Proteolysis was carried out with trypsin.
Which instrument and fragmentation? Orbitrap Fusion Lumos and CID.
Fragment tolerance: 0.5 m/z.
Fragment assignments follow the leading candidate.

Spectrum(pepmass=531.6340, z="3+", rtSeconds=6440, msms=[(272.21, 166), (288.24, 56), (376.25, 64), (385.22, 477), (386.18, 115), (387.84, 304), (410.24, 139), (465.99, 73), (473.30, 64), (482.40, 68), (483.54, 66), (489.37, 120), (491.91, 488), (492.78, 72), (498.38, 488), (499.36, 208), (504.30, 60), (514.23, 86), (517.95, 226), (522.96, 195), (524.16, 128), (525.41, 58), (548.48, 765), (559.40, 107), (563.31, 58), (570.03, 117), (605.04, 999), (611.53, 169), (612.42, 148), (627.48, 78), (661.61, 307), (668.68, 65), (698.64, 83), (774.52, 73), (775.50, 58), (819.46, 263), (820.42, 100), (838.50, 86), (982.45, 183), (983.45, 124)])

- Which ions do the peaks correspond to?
  272.21 -> y2, 385.22 -> y3, 386.18 -> y3 M+1, 387.84 -> y6 2+, 410.24 -> b5 2+, 491.91 -> b6 2+, 498.38 -> y4, 499.36 -> y4 M+1, 517.95 -> y8 2+, 548.48 -> b7 2+, 559.40 -> b3, 605.04 -> b8 2+, 611.53 -> y5, 661.61 -> b9 2+, 774.52 -> y6, 819.46 -> b5, 820.42 -> b5 M+1, 982.45 -> b6, 983.45 -> b6 M+1

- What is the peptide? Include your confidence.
  1) [TMT6plex]-EAEPYYLLLPR - 99%

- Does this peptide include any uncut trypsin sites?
  Zero missed sites.